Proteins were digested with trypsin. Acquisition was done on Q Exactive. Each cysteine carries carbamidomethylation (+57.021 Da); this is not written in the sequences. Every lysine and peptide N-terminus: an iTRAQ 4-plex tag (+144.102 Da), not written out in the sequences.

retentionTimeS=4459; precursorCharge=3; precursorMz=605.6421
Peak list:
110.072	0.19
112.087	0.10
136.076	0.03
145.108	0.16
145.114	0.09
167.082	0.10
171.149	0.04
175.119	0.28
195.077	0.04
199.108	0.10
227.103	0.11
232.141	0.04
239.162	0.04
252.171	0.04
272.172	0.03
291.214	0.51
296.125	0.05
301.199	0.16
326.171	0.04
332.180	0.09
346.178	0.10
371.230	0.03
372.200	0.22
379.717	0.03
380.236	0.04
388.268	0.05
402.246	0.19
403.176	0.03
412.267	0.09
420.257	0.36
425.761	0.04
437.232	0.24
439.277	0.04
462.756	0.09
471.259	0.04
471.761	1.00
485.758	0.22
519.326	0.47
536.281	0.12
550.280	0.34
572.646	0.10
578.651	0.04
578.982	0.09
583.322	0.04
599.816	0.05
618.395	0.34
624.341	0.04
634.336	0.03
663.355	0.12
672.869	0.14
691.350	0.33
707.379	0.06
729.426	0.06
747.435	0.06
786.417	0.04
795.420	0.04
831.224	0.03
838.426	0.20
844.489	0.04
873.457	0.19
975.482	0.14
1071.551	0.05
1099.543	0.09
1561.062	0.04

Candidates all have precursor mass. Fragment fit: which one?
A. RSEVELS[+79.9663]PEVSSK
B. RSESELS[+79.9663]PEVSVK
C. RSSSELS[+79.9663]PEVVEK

C
Ion types: b and y; matched: 1 for A, 2 for B and 8 for C.

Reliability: almost certain, 99%
Explained peaks: {"y1": 291.214, "y3": 519.326, "y2": 420.257, "y4": 618.395, "b9-H3PO4²⁺": 550.280, "b5": 691.350, "b7-H3PO4²⁺": 437.232, "b8-H3PO4²⁺": 485.758, "y2-H2O": 402.246, "b7-H3PO4": 873.457, "tag ion": 145.108, "a5": 663.355, "int. PE": 227.103, "b5²⁺": 346.178, "immonium R-NH3": 112.087, "int. PE-CO": 199.108, "b9-H3PO4": 1099.543, "y5": 747.435, "y5-H2O": 729.426, "b10-H3PO4²⁺": 599.816, "int. PEV": 326.171, "b6-H2O": 786.417, "y6": 844.489}